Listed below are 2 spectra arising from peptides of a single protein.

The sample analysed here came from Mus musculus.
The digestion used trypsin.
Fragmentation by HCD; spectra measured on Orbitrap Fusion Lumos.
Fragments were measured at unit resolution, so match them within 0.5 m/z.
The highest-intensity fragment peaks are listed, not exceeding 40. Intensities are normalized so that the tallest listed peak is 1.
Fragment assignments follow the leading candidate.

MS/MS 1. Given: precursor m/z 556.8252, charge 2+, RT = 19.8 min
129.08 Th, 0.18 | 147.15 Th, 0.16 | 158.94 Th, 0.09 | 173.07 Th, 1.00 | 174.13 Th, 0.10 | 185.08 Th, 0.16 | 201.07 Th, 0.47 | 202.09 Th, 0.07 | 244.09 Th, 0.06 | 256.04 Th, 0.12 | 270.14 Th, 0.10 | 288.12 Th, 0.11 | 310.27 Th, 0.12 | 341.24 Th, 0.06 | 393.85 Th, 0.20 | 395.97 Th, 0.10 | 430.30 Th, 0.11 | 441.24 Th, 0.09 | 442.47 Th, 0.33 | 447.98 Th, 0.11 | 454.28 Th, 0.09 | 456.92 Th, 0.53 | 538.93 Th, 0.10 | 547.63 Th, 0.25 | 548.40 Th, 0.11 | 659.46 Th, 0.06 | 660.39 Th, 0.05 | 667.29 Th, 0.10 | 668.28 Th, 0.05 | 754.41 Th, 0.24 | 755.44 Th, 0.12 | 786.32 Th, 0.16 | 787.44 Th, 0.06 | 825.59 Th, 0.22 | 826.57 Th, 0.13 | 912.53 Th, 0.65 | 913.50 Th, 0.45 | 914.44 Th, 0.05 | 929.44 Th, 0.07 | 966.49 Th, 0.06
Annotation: 173.07 = a2 | 912.53 = y9 | 456.92 = y9++ | 201.07 = b2 | 913.50 = y9 M+1 | 547.63 = parent-H2O++ | 754.41 = y7 | 825.59 = y8 | 129.08 = y1-H2O | 147.15 = y1 | 826.57 = y8 M+1 | 755.44 = y7 M+1 | 288.12 = b3 | 270.14 = b3-H2O | 667.29 = y6 | 454.28 = y4 | 341.24 = b4-H2O | 659.46 = b7 | 966.49 = b10 | 668.28 = y6 M+1
Candidate: SISASGRPPLK
Probability: 99%

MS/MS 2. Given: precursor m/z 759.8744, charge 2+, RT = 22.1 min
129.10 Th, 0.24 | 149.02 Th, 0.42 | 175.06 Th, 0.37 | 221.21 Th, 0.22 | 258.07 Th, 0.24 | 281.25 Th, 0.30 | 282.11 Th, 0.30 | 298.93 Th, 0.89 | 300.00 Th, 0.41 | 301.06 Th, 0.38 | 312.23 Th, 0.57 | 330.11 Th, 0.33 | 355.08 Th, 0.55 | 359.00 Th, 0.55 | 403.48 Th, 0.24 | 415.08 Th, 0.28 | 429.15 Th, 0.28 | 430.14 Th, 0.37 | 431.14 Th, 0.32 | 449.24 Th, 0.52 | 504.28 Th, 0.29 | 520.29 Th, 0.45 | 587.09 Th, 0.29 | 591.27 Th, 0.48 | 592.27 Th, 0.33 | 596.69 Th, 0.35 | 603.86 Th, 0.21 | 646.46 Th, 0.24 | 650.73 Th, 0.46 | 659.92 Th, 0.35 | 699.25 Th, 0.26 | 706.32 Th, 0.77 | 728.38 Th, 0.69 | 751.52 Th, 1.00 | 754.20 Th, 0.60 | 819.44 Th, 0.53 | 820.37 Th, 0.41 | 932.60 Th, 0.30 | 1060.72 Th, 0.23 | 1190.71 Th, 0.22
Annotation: 706.32 = y6 | 312.23 = y2 | 819.44 = y7 | 449.24 = y3 | 591.27 = y5 | 520.29 = y4 | 175.06 = y1 | 330.11 = b3 | 932.60 = y8 | 587.09 = b5 | 1060.72 = y9
Candidate: NSQEQLLDAAHHR
Probability: 99%

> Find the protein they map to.
Bridge-like lipid transfer protein family member 1 (Bltp1, A2AAE1).